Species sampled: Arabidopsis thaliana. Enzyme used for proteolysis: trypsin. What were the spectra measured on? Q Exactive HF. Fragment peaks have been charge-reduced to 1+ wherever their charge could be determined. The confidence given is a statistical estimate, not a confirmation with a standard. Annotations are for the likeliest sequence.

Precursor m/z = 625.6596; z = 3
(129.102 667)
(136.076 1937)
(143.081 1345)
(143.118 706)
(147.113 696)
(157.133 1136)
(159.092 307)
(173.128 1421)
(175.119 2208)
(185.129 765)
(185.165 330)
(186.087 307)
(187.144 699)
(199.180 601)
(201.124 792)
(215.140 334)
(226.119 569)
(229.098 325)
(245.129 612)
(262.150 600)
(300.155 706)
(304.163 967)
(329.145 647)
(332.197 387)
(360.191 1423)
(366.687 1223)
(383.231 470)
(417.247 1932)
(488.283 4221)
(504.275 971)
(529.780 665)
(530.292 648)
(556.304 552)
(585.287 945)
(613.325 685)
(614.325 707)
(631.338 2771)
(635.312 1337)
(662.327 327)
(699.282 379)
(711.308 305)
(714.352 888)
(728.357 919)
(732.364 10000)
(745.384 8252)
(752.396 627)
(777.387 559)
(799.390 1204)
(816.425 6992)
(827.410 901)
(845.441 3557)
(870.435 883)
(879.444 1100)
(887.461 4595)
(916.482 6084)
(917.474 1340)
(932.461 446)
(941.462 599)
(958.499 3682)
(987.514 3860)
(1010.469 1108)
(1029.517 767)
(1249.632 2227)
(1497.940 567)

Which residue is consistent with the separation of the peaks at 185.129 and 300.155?
gap=115.026; residue=aspartate (D); residue mass=115.027

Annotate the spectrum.
a(2) 157.133 | y(1) 175.119 | b(2) 185.129 | y(2)-NH3 245.129 | y(2) 262.150 | b(3) 300.155 | y(6)++ 366.687 | y(4) 504.275 | y(5) 635.312 | y(6)-H2O 714.352 | y(6) 732.364 | b(8) 752.396 | y(7) 879.444 | y(8) 1010.469

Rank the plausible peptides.
ALDLGPQGIMFPMIESR
Reliability: high, 99%

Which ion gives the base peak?
m/z 732.364 is due to y(6), that is, the last 6 residues (PMIESR), charge 1+.

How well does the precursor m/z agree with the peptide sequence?
The m/z should be 625.6550 in theory, so the error is +7.4 ppm.

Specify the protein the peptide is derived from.
(thale cress) hypothetical protein (AT9943_LOCUS15222, A0A7G2EZJ7), residues 157 to 173 (not unique: other genes encoding it, 5).

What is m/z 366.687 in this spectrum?
Assignment for m/z 366.687: y(6)++, i.e. the last 6 residues (PMIESR), charge 2+.